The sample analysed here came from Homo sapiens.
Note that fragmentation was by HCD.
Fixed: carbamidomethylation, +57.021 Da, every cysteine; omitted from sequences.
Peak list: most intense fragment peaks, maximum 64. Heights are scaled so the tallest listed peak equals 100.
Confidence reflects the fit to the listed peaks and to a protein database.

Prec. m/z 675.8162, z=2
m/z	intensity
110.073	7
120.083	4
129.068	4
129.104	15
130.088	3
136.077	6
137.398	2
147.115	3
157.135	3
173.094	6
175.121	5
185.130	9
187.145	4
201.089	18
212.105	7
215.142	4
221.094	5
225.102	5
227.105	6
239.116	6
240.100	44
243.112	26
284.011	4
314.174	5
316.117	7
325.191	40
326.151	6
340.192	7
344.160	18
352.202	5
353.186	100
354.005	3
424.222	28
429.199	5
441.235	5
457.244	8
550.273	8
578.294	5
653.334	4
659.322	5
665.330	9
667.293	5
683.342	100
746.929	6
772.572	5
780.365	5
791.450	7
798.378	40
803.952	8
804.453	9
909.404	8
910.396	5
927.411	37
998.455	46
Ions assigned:
- y2 +HS, 243.112
- y3 +T, 344.160
- y4 +L, 457.244
- y6 +PE, 683.342
- y7 +D, 798.378
- y8 +E, 927.411
- y9 +A, 998.455
- b2 +[-17.0265]-QQ, 240.100
- b3 +I, 353.186
- b4 +A, 424.222
- y2-H2O, 225.102
- y3-H2O, 326.151
- y6-H2O, 665.330
- y7-H2O, 780.365
- y8-H2O, 909.404
- a2, 212.105
- a3, 325.191
- IA-CO internal, 157.135
- AE-CO internal, 173.094
- IA internal, 185.130
- LT-CO internal, 187.145
- AE internal, 201.089
- LT internal, 215.142
- PE internal, 227.105
- TH internal, 239.116
- IAE internal, 314.174
- AED internal, 316.117
- PEL internal, 340.192
- LTH internal, 352.202
- IAED internal, 429.199
- immonium H, 110.073
Top candidate: [-17.0265]-QQIAEDPELTHS [99%]
Molecular formula: C57H87N15O23
Calculated mass: 1349.6099 Da
Mass error: +5.9 ppm
Intensity explained: 83%
Protein's organism: Homo sapiens
Residues whose order the peaks leave open: Q1-Q2, P7-E8, H11-S12